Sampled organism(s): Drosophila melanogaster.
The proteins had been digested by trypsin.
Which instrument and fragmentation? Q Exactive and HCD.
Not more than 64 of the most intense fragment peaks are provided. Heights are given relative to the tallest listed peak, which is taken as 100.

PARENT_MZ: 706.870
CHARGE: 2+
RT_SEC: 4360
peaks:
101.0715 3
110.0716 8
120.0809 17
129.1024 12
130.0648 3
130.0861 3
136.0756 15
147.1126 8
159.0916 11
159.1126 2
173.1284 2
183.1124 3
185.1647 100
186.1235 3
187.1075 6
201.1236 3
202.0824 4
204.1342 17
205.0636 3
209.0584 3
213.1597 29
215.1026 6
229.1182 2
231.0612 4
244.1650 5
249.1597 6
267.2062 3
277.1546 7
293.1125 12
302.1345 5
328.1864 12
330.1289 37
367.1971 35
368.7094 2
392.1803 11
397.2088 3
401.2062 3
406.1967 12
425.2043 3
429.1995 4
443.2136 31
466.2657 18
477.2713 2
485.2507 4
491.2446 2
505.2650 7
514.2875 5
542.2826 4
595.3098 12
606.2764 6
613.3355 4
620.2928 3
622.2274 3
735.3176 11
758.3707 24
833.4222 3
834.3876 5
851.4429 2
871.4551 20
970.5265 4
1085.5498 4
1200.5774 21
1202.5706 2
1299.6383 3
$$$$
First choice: LVDDVIYEVYGK (confident)
Chemical formula: C66H101N13O21
Theoretical neutral mass: 1411.7235 Da
Bond coverage: 11 of 11
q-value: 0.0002
Neutral mass: 1411.725 Da
Order taken from the database: none
Labelled peaks: 129.1024 = y1-H2O, 130.0861 = y1-NH3, 136.0756 = imm. Y, 147.1126 = y1, 185.1647 = a2, 186.1235 = y2-H2O, 187.1075 = y2-NH3, 201.1236 = internal EV-CO, 204.1342 = y2, 213.1597 = b2, 215.1026 = internal VD, 229.1182 = internal EV, 231.0612 = internal DD, 249.1597 = internal IY-CO, 277.1546 = internal IY, 293.1125 = internal YE, 328.1864 = b3, 330.1289 = internal VDD, 367.1971 = y3, 392.1803 = internal YEV, 406.1967 = internal IYE, 425.2043 = b4-H2O, 429.1995 = internal VDDV, 443.2136 = b4, 466.2657 = y4, 505.2650 = internal VIYE, 514.2875 = a5, 542.2826 = b5, 595.3098 = y5, 758.3707 = y6, 871.4551 = y7, 970.5265 = y8, 1085.5498 = y9, 1200.5774 = y10, 1299.6383 = y11